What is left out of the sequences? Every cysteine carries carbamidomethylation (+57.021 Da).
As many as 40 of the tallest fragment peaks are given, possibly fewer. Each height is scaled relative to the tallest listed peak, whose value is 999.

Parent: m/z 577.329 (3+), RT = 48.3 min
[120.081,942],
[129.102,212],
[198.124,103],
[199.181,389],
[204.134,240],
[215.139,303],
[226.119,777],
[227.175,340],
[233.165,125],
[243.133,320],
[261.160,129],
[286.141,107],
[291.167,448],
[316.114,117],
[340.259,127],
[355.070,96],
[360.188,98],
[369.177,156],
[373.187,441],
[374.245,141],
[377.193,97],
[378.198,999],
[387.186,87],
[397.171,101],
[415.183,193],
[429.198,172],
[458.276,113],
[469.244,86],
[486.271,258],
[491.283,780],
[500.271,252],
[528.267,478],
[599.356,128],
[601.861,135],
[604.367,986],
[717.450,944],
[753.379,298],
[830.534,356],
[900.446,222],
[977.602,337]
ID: IEEGVPQFLILISSGK, probability 0.99
Modifications: none; Chemical formula: C80H132N18O24; Theoretical neutral mass: 1728.9662 Da; Intensity explained: 94%; Cleavages seen: 11 of 15; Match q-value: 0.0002; Precursor neutral mass: 1728.965 Da; Order not shown by the fragments: I1-E2, E3-G4, P6-Q7, G15-K16
Identified fragments:
204.134	y2
291.167	y3
378.198	y4
491.283	y5
604.367	y6
717.450	y7
830.534	y8
977.602	y9
601.861	y11(2+)
243.133	b2
429.198	b4
528.267	b5
753.379	b7
900.446	b8
129.102	y1-H2O
360.188	y4-H2O
215.139	a2
500.271	a5
198.124	internal-PQ-CO
199.181	internal-LI-CO
226.119	internal-PQ
227.175	internal-LI
233.165	internal-FL-CO
261.160	internal-FL
286.141	internal-EGV
316.114	internal-EEG
340.259	internal-LIL
373.187	internal-PQF
374.245	internal-FLI
415.183	internal-EEGV
486.271	internal-PQFL
599.356	internal-PQFLI
120.081	F immonium

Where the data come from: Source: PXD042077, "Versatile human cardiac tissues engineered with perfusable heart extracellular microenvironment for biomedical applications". Sample organism: Sus scrofa domesticus. Recorded for this sample: material: decellularized heart extracellular matrix hydrogel. Digested with trypsin. The fragmentation method was HCD, and the measurements were made on Q Exactive HF.